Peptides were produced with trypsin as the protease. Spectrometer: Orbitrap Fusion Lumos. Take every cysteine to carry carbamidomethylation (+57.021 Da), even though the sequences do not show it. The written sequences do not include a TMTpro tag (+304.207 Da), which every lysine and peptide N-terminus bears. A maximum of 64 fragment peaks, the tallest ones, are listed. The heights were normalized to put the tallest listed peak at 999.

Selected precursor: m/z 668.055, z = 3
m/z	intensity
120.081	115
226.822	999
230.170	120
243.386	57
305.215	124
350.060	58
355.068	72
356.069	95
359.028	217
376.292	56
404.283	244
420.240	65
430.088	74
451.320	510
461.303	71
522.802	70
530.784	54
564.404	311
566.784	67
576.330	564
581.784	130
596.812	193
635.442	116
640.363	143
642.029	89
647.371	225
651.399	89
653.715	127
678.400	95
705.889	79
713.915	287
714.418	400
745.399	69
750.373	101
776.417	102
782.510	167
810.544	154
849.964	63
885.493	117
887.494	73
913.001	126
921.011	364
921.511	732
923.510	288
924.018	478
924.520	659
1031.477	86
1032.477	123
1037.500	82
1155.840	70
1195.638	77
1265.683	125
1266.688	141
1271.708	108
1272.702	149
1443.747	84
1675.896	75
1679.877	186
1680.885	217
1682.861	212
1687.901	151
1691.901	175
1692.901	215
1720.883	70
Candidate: VGDAPITPDFVLK + a sodium ion in place of a proton (+21.982 Da) (site open)
Probability: 90%
Observed mass: 2001.143 Da
Matched peaks: 576.330 [b3] | 451.320 [y1] | 714.418 [y10 2+ iso1] | 564.404 [y2] | 713.915 [y10 2+] | 404.283 [b1] | 647.371 [b4] | 810.544 [y4] | 305.215 [intact tag] | 120.081 [imm. F] | 678.400 [y9 2+] | 461.303 [b2] | 522.802 [y6 2+] | 376.292 [a1]